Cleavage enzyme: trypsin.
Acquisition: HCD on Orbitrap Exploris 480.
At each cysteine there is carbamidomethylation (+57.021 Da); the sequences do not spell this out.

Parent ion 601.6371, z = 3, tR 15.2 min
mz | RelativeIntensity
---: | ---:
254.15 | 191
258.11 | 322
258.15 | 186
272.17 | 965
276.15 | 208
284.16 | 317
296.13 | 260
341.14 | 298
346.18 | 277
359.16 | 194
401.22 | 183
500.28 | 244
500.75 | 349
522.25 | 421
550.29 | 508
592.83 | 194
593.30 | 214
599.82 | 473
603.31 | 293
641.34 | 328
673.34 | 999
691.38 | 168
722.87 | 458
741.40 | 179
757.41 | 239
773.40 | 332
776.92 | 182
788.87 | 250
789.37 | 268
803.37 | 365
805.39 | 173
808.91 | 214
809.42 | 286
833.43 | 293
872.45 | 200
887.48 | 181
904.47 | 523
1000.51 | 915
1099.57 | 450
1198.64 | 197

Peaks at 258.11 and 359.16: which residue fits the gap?
A residue mass of 101.05, that of threonine (T), matches the observed gap of 101.05.

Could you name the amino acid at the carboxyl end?
R, arginine.

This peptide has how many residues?
It has 17 residues.

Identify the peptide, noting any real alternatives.
GEATVM(+15.99)VVGADEKVEPR [99%]

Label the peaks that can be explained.
mz,ion
258.11,b3
258.15,internal EK
272.17,y2
341.14,b4-H2O
346.18,internal VM(+15.99)V
359.16,b4
401.22,y3
500.28,y4
500.75,y9^2+
550.29,y10^2+
599.82,y11^2+
641.34,y12-CH4SO^2+
673.34,y12^2+
722.87,y13^2+
741.40,y14-CH4SO^2+
757.41,y6
773.40,y14^2+
776.92,y15-CH4SO^2+
808.91,y15^2+
809.42,y15^2+ iso1
872.45,y7
1000.51,y9
1099.57,y10
1198.64,y11

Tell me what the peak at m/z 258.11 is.
The identity of the m/z 258.11 peak is b3: the first 3 residues (GEA), charge 1+.

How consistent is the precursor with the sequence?
The error is +0.8 ppm relative to the theoretical m/z of 601.6366.